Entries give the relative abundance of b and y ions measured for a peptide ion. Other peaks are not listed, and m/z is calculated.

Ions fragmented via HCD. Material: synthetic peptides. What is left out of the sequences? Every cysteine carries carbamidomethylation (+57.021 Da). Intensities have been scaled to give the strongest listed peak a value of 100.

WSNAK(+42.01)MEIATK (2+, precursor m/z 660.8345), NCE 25
147.113	19	y1
248.160	29	y2
274.119	47	b2
319.198	51	y3
388.162	15	b3
431.739	3	y7²⁺
432.282	21	y4
459.199	26	b4
467.257	2	y8²⁺
524.279	44	y9²⁺
561.324	28	y5
567.795	12	y10²⁺
629.304	16	b5
692.365	77	y6
760.345	3	b6
862.470	70	y7
889.387	7	b7
933.507	53	y8
1002.471	10	b8
1047.550	100	y9
1073.508	7	b9
1134.582	72	y10
1174.556	3	b10

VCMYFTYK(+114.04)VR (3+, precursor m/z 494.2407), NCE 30
175.119	30	y1
260.106	47	b2
274.187	45	y2
340.198	17	y4²⁺
390.722	6	y5²⁺
391.147	34	b3
464.256	5	y6²⁺
516.325	99	y3
545.788	6	y7²⁺
554.210	17	b4
679.389	100	y4
780.436	67	y5
927.505	39	y6
1090.568	29	y7

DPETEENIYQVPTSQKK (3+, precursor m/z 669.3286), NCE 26
147.113	9	y1
213.087	14	b2
275.208	4	y2
342.130	19	b3
344.703	25	y6²⁺
443.177	6	b4
490.298	6	y4
539.798	11	y9²⁺
653.362	10	y11²⁺
688.399	100	y6
717.883	12	y12²⁺
782.404	23	y13²⁺
787.467	18	y7
815.305	20	b7
832.928	31	y14²⁺
897.449	21	y15²⁺
915.526	13	y8
928.389	46	b8
1078.589	12	y9
1219.511	9	b10

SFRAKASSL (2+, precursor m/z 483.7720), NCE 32
132.102	49	y1
219.134	100	y2
235.108	12	b2
295.674	7	b5²⁺
306.166	11	y3
331.193	33	b6²⁺
374.709	59	b7²⁺
377.203	4	y4
391.209	30	b3
418.225	50	b8²⁺
440.256	6	y8²⁺
462.246	17	b4
505.298	4	y5
576.335	13	y6
590.341	82	b5
661.378	88	b6
732.436	13	y7
748.410	60	b7
835.442	20	b8
879.505	2	y8

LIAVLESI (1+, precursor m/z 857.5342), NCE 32
132.102	4	y1
219.134	13	y2
227.175	54	b2
298.213	100	b3
348.177	3	y3
397.281	42	b4
461.261	3	y4
510.365	5	b5
560.329	1	y5
639.408	2	b6

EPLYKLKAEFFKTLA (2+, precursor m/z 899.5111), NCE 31
203.139	21	y2
227.103	26	b2
304.187	16	y3
340.187	37	b3
432.282	79	y4
503.250	26	b4
579.350	26	y5
631.345	11	b5
648.390	16	y11²⁺
726.419	100	y6
729.921	11	y12²⁺
744.429	53	b6
747.921	53	b12²⁺
798.445	68	b13²⁺
834.990	26	y14²⁺
854.987	47	b14²⁺
872.524	16	b7
926.498	21	y8
943.561	11	b8
1054.593	63	y9
1072.604	26	b9
1167.677	42	y10
1219.672	16	b10
1295.772	26	y11
1366.741	32	b11
1458.836	11	y12

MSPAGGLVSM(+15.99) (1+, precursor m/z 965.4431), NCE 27
166.053	4	y1
253.085	31	y2
316.133	1	b3
352.154	14	y3
387.170	4	b4
444.191	4	b5
465.238	15	y4
501.213	11	b6
522.259	6	y5
579.281	15	y6
614.297	60	b7
650.318	3	y7
713.365	60	b8
747.371	100	y8
800.397	12	b9
834.403	5	y9

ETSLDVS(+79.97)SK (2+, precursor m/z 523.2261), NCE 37
147.113	100	y1
231.098	25	b2
234.145	94	y2
401.143	27	y3
615.239	59	y5
728.323	29	y6
815.355	22	y7